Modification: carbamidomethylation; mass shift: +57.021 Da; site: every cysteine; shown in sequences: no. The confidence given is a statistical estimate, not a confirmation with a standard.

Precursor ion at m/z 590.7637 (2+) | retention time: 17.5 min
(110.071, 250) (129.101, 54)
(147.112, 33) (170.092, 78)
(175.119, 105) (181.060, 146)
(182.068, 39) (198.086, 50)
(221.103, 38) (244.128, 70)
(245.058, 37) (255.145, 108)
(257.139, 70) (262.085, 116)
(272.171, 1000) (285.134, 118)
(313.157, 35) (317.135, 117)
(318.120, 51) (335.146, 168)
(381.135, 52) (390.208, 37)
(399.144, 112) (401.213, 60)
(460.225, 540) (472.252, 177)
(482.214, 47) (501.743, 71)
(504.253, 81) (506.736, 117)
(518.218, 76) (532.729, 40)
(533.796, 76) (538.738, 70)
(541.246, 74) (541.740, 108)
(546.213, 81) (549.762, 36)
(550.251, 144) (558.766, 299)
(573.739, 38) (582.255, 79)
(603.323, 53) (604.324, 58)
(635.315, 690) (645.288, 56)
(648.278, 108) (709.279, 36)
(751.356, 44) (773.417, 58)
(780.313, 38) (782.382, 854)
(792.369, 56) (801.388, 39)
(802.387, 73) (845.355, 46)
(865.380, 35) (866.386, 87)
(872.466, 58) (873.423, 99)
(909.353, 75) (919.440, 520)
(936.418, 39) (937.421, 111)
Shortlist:
  NM(ox)HFYAEPR (prob. 0.99)
PTMs: oxidation on M2
Precursor error: -0.2 ppm
Matched intensity: 70%
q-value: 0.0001
Organism: Pisum sativum
Neutral mass: 1179.513 Da
Residues the ladder does not order: N1-M2
Peak assignments:
(110.071, 250) [imm(H)] (129.101, 54) [unknown]
(147.112, 33) [unknown] (170.092, 78) [unknown]
(175.119, 105) [y1] (181.060, 146) [unknown]
(182.068, 39) [unknown] (198.086, 50) [b2-CH4SO]
(221.103, 38) [unknown] (244.128, 70) [unknown]
(245.058, 37) [b2-NH3] (255.145, 108) [y2-NH3]
(257.139, 70) [internal HF-CO] (262.085, 116) [b2]
(272.171, 1000) [y2] (285.134, 118) [internal HF]
(313.157, 35) [unknown] (317.135, 117) [unknown]
(318.120, 51) [unknown] (335.146, 168) [b3-CH4SO]
(381.135, 52) [b3-H2O] (390.208, 37) [unknown]
(399.144, 112) [b3] (401.213, 60) [y3]
(460.225, 540) [y7++] (472.252, 177) [y4]
(482.214, 47) [b4-CH4SO] (501.743, 71) [unknown]
(504.253, 81) [unknown] (506.736, 117) [unknown]
(518.218, 76) [a4] (532.729, 40) [unknown]
(533.796, 76) [unknown] (538.738, 70) [unknown]
(541.246, 74) [unknown] (541.740, 108) [unknown]
(546.213, 81) [b4] (549.762, 36) [unknown]
(550.251, 144) [unknown] (558.766, 299) [p-CH4SO++]
(573.739, 38) [unknown] (582.255, 79) [p-NH3++]
(603.323, 53) [unknown] (604.324, 58) [unknown]
(635.315, 690) [y5] (645.288, 56) [unknown]
(648.278, 108) [unknown] (709.279, 36) [b5]
(751.356, 44) [unknown] (773.417, 58) [unknown]
(780.313, 38) [b6] (782.382, 854) [y6]
(792.369, 56) [unknown] (801.388, 39) [unknown]
(802.387, 73) [unknown] (845.355, 46) [b7-CH4SO]
(865.380, 35) [unknown] (866.386, 87) [unknown]
(872.466, 58) [unknown] (873.423, 99) [unknown]
(909.353, 75) [b7] (919.440, 520) [y7]
(936.418, 39) [unknown] (937.421, 111) [unknown]

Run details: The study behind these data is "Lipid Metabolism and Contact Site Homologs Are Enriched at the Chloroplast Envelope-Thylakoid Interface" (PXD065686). This one is from Lathyrus oleraceus. Experimental condition: material: chloroplast membrane fraction; extract: sucrose gradient membrane fraction, in-gel tryptic digest. Protein cleavage by trypsin. Source instrument: Orbitrap Eclipse.